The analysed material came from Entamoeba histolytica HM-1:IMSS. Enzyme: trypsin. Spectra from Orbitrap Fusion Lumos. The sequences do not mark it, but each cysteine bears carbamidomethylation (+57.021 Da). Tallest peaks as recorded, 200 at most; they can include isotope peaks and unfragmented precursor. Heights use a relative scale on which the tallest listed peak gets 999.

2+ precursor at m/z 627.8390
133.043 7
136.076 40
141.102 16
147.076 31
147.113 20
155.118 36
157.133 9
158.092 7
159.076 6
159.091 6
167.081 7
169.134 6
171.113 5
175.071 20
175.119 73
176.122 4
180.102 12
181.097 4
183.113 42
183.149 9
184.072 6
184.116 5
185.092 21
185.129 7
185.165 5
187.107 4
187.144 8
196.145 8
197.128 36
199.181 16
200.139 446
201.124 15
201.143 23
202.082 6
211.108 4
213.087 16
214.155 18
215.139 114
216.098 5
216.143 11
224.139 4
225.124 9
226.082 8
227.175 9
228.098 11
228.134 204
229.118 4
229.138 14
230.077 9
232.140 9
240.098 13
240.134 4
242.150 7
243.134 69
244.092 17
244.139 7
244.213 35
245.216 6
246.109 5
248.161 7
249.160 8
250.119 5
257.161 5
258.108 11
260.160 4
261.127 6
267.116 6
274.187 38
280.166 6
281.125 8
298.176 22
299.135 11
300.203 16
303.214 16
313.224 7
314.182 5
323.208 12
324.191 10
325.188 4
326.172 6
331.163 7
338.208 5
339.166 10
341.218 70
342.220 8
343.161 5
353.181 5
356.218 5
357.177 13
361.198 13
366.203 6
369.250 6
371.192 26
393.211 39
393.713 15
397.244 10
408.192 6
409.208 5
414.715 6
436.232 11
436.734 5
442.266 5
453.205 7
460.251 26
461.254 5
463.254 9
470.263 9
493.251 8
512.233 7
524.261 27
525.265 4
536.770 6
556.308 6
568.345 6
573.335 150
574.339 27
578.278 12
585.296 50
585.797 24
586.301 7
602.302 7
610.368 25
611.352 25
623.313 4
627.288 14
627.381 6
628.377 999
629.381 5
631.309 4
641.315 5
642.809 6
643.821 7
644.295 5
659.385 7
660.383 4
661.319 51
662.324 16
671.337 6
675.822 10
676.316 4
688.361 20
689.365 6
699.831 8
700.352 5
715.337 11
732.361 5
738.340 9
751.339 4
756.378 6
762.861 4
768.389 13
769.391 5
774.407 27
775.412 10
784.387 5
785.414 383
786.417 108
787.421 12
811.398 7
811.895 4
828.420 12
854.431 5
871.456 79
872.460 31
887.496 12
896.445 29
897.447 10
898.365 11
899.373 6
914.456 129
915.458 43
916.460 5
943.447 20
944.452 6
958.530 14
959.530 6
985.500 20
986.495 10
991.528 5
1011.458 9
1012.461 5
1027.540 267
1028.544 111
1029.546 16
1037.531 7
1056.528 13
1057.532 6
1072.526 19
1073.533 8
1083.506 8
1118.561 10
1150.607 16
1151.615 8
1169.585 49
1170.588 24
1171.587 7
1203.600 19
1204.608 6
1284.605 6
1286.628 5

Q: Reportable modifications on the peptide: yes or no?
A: No.

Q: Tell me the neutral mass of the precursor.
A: 1253.663 Da, which is the difference m/z − 1.00728 multiplied by 2.

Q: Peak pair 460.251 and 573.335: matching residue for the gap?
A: Taking the difference yields 113.084, in agreement with leucine or isoleucine (L/I), residue mass 113.084.

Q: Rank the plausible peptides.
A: NILEPDIGEVR (99%)

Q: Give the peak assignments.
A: 175.119 y1, 274.187 y2, 460.251 y4, 573.335 y5, 688.361 y6, 785.414 y7, 393.211 y7^2, 914.456 y8, 1027.540 y9, 228.134 b2, 341.218 b3, 470.263 b4, 158.092 y1-17, 257.161 y2-17, 556.308 y5-17, 671.337 y6-17, 768.389 y7-17, 896.445 y8-18, 211.108 b2-17, 323.208 b3-18, 324.191 b3-17, 200.139 a2, 313.224 a3, 442.266 a4, 171.113 int IG, 185.092 int PD-28, 199.181 int IL-28, 201.124 int DI-28, 213.087 int PD, 227.175 int IL, 229.118 int DI, 326.172 int PDI, 338.208 int ILE-18, 356.218 int ILE, 512.233 int PDIGE, 176.122 y1+i, 201.143 a2+i, 229.138 b2+i, 342.220 b3+i, 393.713 y7^2+i, 461.254 y4+i, 574.339 y5+i, 689.365 y6+i, 769.391 y7-17+i, 786.417 y7+i, 787.421 y7+2i, 897.447 y8-18+i, 915.458 y8+i, 916.460 y8+2i, 1028.544 y9+i, 1029.546 y9+2i
Looks chimeric with: LEQINDPSNPIHYWR (3+, m/z 627.98): 243.134 b2, 361.198 y2, 371.192 b3, 524.261 y3, 661.319 y4, 774.407 y5, 871.456 y6, 985.500 y7, 1072.526 y8, 1169.585 y9, 1284.605 y10